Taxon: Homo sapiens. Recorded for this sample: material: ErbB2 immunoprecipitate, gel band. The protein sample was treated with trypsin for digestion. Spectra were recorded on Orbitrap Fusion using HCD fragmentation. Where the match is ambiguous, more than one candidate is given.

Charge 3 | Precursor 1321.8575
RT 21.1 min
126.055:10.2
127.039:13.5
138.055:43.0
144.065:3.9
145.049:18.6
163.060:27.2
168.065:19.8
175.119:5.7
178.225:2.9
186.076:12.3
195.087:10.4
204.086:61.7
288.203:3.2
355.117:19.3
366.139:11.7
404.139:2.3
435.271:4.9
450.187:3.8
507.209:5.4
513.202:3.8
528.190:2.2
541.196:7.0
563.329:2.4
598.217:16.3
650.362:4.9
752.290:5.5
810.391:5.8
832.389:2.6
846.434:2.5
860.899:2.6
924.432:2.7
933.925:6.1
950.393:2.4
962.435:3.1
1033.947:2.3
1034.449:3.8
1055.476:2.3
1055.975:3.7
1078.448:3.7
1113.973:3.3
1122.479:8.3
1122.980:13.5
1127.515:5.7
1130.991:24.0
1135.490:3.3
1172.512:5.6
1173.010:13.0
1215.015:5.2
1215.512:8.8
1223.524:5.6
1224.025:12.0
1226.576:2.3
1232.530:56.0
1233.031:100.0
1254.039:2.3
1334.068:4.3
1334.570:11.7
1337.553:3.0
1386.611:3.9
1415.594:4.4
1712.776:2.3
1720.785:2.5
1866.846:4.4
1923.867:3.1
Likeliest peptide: GHC[+57.0215]WGPGPTQC[+57.0215]VN[+1702.5813]C[+57.0215]SQFLR
Match confidence: 90%
Chemical formula: C159H247N33O78S3; Theoretical neutral mass: 3962.5538 Da; Mass error: -0.8 ppm; Share of listed intensity explained: 69%; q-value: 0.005; Precursor neutral mass: 3962.551 Da; Stretches of unproven order: G1-H2, P6-G7, P8-T9, C11-V12
Interpreted peaks:
126.055:10.2 "unknown"
127.039:13.5 "unknown"
138.055:43.0 "oxonium HexNAc fragment"
144.065:3.9 "oxonium HexNAc fragment"
145.049:18.6 "unknown"
163.060:27.2 "unknown"
168.065:19.8 "oxonium HexNAc-2H2O"
175.119:5.7 "y1"
178.225:2.9 "unknown"
186.076:12.3 "oxonium HexNAc-H2O"
195.087:10.4 "b2"
204.086:61.7 "oxonium HexNAc"
288.203:3.2 "y2"
355.117:19.3 "b3"
366.139:11.7 "oxonium HexHexNAc"
404.139:2.3 "internal C[+57.0215]WG"
435.271:4.9 "y3"
450.187:3.8 "unknown"
507.209:5.4 "unknown"
513.202:3.8 "a4"
528.190:2.2 "oxonium Hex2HexNAc"
541.196:7.0 "b4"
563.329:2.4 "y4"
598.217:16.3 "b5"
650.362:4.9 "y5"
752.290:5.5 "b7"
810.391:5.8 "y6"
832.389:2.6 "y14 2+"
846.434:2.5 "unknown"
860.899:2.6 "y15 2+"
924.432:2.7 "y7"
933.925:6.1 "unknown"
950.393:2.4 "b9"
962.435:3.1 "unknown"
1033.947:2.3 "y17 2+"
1034.449:3.8 "y17 2+ iso1"
1055.476:2.3 "unknown"
1055.975:3.7 "unknown"
1078.448:3.7 "b10"
1113.973:3.3 "unknown"
1122.479:8.3 "unknown"
1122.980:13.5 "unknown"
1127.515:5.7 "unknown"
1130.991:24.0 "Y0 2+"
1135.490:3.3 "unknown"
1172.512:5.6 "unknown"
1173.010:13.0 "unknown"
1215.015:5.2 "unknown"
1215.512:8.8 "unknown"
1223.524:5.6 "unknown"
1224.025:12.0 "unknown"
1226.576:2.3 "unknown"
1232.530:56.0 "Y1 2+"
1233.031:100.0 "Y1 2+ iso1"
1254.039:2.3 "unknown"
1334.068:4.3 "Y2 2+"
1334.570:11.7 "Y2 2+ iso1"
1337.553:3.0 "b12"
1386.611:3.9 "unknown"
1415.594:4.4 "unknown"
1712.776:2.3 "unknown"
1720.785:2.5 "y15"
1866.846:4.4 "unknown"
1923.867:3.1 "unknown"